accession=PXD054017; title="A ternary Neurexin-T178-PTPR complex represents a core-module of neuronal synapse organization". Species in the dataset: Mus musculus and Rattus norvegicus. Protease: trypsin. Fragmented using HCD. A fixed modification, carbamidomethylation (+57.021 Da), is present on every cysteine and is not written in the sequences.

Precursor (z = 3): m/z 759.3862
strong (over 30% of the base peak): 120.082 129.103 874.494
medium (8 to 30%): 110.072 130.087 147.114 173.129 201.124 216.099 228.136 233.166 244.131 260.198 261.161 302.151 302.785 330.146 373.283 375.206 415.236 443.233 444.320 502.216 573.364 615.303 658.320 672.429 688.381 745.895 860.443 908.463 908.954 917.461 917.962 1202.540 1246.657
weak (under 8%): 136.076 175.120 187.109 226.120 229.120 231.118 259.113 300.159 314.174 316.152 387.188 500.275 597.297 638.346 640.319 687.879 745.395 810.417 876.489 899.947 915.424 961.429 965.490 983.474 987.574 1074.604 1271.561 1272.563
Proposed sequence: (-18.01)-EAFLNTEDKGDSLDSVEALIK
Conf.: fair, 70%
Next best: none close
Observed mass: 2275.137 Da
Annotated peaks:
120.082	imm F
129.103	y1-18
130.087	y1-17
147.114	y1
173.129	SL-28 internal
187.109	SV internal
201.124	SL internal
216.099	NT internal
228.136	LN internal
229.120	LD internal
233.166	FL-28 internal
244.131	DK internal
260.198	y2
261.161	FL internal
300.159	VEA internal
302.151	a3
314.174	EAL internal
316.152	DSL internal
330.146	b3
373.283	y3
375.206	FLN internal
387.188	SVEA internal
415.236	a4
443.233	b4
444.320	y4
573.364	y5
640.319	b6-18
658.320	b6
672.429	y6
687.879	y13^2
688.381	y13^2 M+1
745.395	y14^2
745.895	y14^2 M+1
860.443	y16^2
874.494	y8
908.463	y17-18^2
908.954	y17-17^2
917.461	y17^2
917.962	y17^2 M+1
965.490	y18-17^2
987.574	y9
1074.604	y10
1202.540	b11
1246.657	y12
1271.561	b12-18
1272.563	b12-18 M+1